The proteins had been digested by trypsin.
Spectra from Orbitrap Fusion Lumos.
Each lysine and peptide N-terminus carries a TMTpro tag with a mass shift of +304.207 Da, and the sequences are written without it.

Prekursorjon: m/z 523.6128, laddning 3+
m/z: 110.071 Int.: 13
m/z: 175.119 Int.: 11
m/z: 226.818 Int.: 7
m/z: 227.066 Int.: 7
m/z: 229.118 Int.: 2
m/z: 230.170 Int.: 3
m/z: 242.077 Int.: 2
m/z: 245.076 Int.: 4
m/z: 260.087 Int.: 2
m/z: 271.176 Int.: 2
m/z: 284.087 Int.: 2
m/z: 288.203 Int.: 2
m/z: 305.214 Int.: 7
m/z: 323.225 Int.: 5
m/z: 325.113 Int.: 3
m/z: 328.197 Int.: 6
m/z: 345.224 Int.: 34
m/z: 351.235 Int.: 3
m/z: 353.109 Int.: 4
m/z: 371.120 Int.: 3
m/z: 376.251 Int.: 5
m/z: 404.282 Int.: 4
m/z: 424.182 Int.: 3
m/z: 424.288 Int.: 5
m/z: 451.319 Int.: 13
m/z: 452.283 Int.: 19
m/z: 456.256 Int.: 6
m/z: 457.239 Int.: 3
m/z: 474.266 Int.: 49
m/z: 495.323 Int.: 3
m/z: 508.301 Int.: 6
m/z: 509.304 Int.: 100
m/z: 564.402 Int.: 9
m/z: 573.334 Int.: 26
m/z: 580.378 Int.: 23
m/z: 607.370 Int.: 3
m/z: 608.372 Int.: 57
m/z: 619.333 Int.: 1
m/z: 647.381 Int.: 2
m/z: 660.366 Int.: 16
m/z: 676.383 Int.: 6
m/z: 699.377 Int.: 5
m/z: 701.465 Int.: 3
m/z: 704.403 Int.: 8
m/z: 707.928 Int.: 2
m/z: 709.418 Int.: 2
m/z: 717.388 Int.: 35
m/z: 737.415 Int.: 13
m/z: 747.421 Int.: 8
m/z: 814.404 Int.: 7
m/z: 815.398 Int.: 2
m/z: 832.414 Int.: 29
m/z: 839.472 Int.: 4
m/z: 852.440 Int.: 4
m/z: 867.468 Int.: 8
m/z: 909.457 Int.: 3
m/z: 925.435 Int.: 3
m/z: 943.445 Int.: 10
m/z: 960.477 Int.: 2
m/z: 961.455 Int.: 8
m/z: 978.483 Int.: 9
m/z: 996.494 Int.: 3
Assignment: FGVEDGSVEGLR (99%)
PTMs: only the fixed ones
Chemical formula: C62[13C]7H110N16[15N]2O23
Calculated mass: 1567.8167 Da
Error: -0.1 ppm
Explained intensity: 79%
Cleavages seen: 11 of 11
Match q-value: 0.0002
Measured neutral mass: 1567.817 Da
Matched peaks: 175.119 y1, 227.066 internal ED-H2O, 229.118 internal VE, 242.077 internal DGS-H2O, 245.076 internal ED, 260.087 internal DGS, 271.176 y2-NH3, 288.203 y2, 305.214 cleaved tag, 328.197 y3-NH3, 345.224 y3, 424.288 a1, 452.283 b1, 456.256 y4-H2O, 457.239 y4-NH3, 474.266 y4, 509.304 b2, 573.334 y5, 580.378 a3, 608.372 b3, 660.366 y6, 699.377 y7-H2O, 709.418 a4, 717.388 y7, 737.415 b4, 814.404 y8-H2O, 832.414 y8, 852.440 b5, 909.457 b6, 943.445 y9-H2O, 961.455 y9, 978.483 b7-H2O, 996.494 b7